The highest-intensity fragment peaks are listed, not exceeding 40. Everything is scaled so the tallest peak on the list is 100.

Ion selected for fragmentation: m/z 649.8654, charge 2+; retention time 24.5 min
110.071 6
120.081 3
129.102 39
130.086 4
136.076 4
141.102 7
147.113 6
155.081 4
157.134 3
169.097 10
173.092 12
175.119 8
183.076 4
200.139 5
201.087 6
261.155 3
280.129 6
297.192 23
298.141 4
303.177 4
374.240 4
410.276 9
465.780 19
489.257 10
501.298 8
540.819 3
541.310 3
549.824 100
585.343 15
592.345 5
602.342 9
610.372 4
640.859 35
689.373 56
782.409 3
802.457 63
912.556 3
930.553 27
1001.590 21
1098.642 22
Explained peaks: y1 +R 175.12, y2 +Q 303.18, y3 +W 489.26, y4 +L 602.34, y5 +S 689.37, y6 +L 802.46, y7 +K 930.55, y7++ 465.78, y8 +A 1001.59, y8++ 501.30, y9 +P 1098.64, y9++ 549.82, y10++ +A 585.34, b2 +EA 201.09, b3 +P 298.14, y9-H2O++ 540.82, y9-NH3++ 541.31, b2-H2O 183.08, b3-H2O 280.13, b6-H2O 592.35, a2 173.09, precursor-H2O++ 640.86, int. AP-CO 141.10, int. AP 169.10, int. AK 200.14, int. PAK 297.19, int. PAKL 410.28
Ranked matches: {"EAPAKLSLWQR": "99%"}
Modifications: none
Formula: C59H95N17O16
Precursor mass error: +1.5 ppm
Intensity explained: 85%
Cleavages seen: 10 of 10
From protein: RNP-1 like RNA-binding protein (Amuc_0967, B2UQR4)
Measured neutral mass: 1297.716 Da
Residues whose order the peaks leave open: none

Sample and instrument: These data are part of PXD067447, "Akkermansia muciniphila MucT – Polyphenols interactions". The biological source of the sample is Akkermansia muciniphila ATCC BAA-835. Sample details: strain: MucT (ATCC BAA-835); material: cells; medium: basal medium; treatment: vehicle control; time: 21 h. Peptides were generated by digestion with trypsin. For these measurements the instrument was Orbitrap Exploris 480 and fragmentation was done by HCD.